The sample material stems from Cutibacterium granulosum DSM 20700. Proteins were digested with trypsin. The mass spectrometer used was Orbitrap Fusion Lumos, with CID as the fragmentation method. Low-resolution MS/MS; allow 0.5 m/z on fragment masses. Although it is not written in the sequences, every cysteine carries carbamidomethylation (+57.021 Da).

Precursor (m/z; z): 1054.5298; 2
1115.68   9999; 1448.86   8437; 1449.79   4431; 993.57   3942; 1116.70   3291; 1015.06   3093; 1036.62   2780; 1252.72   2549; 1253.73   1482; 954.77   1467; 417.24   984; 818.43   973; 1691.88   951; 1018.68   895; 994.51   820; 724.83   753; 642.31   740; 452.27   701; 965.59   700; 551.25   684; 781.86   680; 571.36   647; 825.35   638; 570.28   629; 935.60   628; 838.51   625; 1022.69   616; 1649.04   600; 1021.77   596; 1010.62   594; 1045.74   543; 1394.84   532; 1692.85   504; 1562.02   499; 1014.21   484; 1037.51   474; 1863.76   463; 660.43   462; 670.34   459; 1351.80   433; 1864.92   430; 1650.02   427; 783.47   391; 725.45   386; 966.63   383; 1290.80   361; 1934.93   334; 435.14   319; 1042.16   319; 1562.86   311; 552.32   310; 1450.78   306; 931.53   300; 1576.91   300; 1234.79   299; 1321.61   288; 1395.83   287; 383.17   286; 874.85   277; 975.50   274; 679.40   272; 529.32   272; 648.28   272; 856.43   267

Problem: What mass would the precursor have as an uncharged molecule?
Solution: That works out to 2107.045 Da: (m/z − 1.00728) × 2.

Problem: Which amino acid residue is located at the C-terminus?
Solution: R, arginine.

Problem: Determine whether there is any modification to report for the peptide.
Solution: Modifications to report: none.

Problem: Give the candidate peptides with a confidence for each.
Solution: AECVSLPVHPSLSQADLER
Reliability: firm

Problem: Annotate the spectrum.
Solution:
| m/z | ion |
|---|---|
| 417.24 | y3 |
| 529.32 | b5-H2O |
| 642.31 | b6-H2O |
| 660.43 | b6 |
| 818.43 | y7 |
| 838.51 | b8-H2O |
| 856.43 | b8 |
| 931.53 | y8 |
| 954.77 | y17++ |
| 965.59 | a9 |
| 975.50 | b9-H2O |
| 993.57 | b9 |
| 994.51 | b9 iso1 |
| 1018.68 | y9 |
| 1045.74 | precursor-H2O++ |
| 1115.68 | y10 |
| 1116.70 | y10 iso1 |
| 1234.79 | y11-H2O |
| 1252.72 | y11 |
| 1253.73 | y11 iso1 |
| 1290.80 | b12 |
| 1351.80 | y12 |
| 1448.86 | y13 |
| 1449.79 | y13 iso1 |
| 1562.02 | y14 |
| 1562.86 | y14 iso1 |
| 1576.91 | b15 |
| 1649.04 | y15 |
| 1650.02 | y15 iso1 |
| 1691.88 | b16 |
| 1692.85 | b16 iso1 |